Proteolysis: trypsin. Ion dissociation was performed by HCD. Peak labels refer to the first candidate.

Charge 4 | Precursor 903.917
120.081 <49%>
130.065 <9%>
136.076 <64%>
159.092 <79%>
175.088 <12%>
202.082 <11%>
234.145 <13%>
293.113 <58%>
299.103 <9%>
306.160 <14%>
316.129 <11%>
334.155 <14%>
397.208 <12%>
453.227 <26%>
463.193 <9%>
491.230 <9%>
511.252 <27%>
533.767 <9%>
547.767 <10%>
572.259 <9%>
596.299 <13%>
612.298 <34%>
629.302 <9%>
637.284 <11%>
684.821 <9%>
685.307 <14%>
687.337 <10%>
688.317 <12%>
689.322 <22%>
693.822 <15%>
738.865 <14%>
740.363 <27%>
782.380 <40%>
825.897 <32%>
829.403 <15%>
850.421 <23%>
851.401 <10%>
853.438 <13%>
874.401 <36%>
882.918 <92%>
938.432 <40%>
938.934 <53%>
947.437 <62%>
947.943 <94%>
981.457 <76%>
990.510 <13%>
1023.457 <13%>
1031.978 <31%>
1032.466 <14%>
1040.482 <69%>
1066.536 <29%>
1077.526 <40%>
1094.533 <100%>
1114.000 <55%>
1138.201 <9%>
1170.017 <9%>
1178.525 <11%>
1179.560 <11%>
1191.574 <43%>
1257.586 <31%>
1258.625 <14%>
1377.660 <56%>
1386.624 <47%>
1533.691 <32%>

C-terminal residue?
Lysine, symbol K.

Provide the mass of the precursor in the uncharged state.
3611.639 Da = 4 × (m/z − 1.00728).

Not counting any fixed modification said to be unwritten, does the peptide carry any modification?
No modifications to list.

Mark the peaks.
b9 1094.533
y16^2+ isotope 947.943
y15^2+ 882.918
immonium W 159.092
b8 981.457
y17^2+ 1040.482
immonium Y 136.076
y16^2+ 947.437
int. YE 293.113
y11 1377.660
y18^2+ 1114.000
y16-NH3^2+ 938.934
immonium F 120.081
b11 1386.624
y10 1191.574
y9 1077.526
y13^2+ 782.380
y16-H2O^2+ 938.432
y15-NH3^2+ 874.401
y5 612.298
b12 1533.691
y14^2+ 825.897
y17-NH3^2+ 1031.978
b10 1257.586
a9 1066.536
y6 740.363
y4 511.252
b7 850.421
y11^2+ 689.322
b11^2+ 693.822
int. FW 334.155
b11-NH3^2+ 685.307
int. FW-CO 306.160
y12^2+ 738.865
y7 853.438
y2 234.145
y10^2+ 596.299
y8 990.510
y3 397.208
int. WE 316.129
int. SN 202.082
y19^2+ 1178.525
b13-H2O^2+ 851.401
b6 687.337
b9^2+ 547.767
b11-H2O^2+ 684.821
y19-NH3^2+ 1170.017
y27^3+ 1138.201
b10^2+ 629.302
b8^2+ 491.230

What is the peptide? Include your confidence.
LSNESRYMIYEFWENSSVWNSHLQTNYSK
Est. probability: 0.99
Competing matches: none

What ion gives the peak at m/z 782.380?
Peak m/z 782.380 -> y13^2+: the last 13 residues (SVWNSHLQTNYSK), charge 2+.